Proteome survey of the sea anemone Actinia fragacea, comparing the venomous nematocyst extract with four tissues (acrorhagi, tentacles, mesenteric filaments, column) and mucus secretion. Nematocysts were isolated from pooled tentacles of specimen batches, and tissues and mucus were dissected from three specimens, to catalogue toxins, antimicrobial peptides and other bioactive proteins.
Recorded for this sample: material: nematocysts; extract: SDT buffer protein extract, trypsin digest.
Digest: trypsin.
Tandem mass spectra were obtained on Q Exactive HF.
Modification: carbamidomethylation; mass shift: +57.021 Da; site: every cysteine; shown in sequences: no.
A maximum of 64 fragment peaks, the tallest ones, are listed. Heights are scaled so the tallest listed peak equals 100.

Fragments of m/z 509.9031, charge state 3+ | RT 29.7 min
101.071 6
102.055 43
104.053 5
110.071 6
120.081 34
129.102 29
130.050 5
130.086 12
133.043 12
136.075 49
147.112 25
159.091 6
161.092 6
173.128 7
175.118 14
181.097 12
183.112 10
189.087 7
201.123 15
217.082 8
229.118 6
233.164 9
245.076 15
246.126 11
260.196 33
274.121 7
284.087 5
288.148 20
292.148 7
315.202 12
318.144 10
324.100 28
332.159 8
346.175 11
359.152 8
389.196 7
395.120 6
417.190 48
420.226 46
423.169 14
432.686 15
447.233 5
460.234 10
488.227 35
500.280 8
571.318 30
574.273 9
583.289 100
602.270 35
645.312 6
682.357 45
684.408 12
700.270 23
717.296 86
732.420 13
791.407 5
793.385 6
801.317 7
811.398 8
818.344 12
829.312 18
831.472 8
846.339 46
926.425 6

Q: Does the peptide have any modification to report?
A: Modifications to report: none.

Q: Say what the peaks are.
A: y1+ at 147.112; y2+ at 260.196; y3+ at 420.226; y4+ at 583.289; y4++ at 292.148; y5+ at 682.357; y6+ at 811.398; y7+ at 926.425; b2+ at 288.148; b3+ at 417.190; b4+ at 488.227; b5+ at 602.270; b6+ at 717.296; b6++ at 359.152; b7+ at 846.339; y1-H2O+ at 129.102; y1-NH3+ at 130.086; y6-H2O+ at 793.385; b6-NH3+ at 700.270; b7-NH3+ at 829.312; a3+ at 389.196; a4+ at 460.234; a5+ at 574.273; a7+ at 818.344; int(EV-CO) at 201.123; int(DE-CO) at 217.082; int(EV) at 229.118; int(DE) at 245.076; int(CL-CO) at 246.126; int(CL) at 274.121; int(YC) at 324.100; int(VYC) at 423.169; immonium E at 102.055; immonium M at 104.053; immonium C(cam) at 133.043; immonium Y at 136.075

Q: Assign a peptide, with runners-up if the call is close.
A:
1. RMEANDEVYCLK | 99%

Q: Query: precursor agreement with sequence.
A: The calculated m/z comes out at 509.9025, for an error of +1.1 ppm.

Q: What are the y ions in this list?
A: y1, y2, y3, y4, y5, y6 and y7.